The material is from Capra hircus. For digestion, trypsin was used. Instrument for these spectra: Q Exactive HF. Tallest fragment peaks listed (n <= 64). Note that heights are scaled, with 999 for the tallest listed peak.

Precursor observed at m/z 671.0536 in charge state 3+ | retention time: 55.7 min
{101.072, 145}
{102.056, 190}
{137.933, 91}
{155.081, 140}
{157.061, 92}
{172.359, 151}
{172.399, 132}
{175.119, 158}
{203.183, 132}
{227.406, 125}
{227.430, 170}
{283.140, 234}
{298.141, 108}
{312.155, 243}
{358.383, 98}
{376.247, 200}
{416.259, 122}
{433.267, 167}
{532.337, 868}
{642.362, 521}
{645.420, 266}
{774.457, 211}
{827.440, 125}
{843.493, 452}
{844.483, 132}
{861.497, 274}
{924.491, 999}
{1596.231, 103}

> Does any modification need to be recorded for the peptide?
Yes, namely an iTRAQ 8-plex tag on the N-terminus.

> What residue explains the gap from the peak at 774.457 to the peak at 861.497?
Peak-to-peak difference 87.040; matches serine (S), residue mass 87.032.

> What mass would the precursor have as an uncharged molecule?
2010.139 Da, found by subtracting 1.00728 from the m/z and multiplying the difference by 3.

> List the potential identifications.
[iTRAQ8plex]-AGVLESLLPGQPEAVAR
Probability: 0.99

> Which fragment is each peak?
924.491  y9
532.337  b3
642.362  y6
843.493  b6-H2O
861.497  b6
645.420  b4
283.140  int PGQ
774.457  b5
376.247  b1
102.056  immonium E
433.267  b2
175.119  y1
101.072  immonium Q
155.081  int PG
827.440  y8
416.259  y4
298.141  int PEA

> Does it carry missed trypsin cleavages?
Missed sites: 0.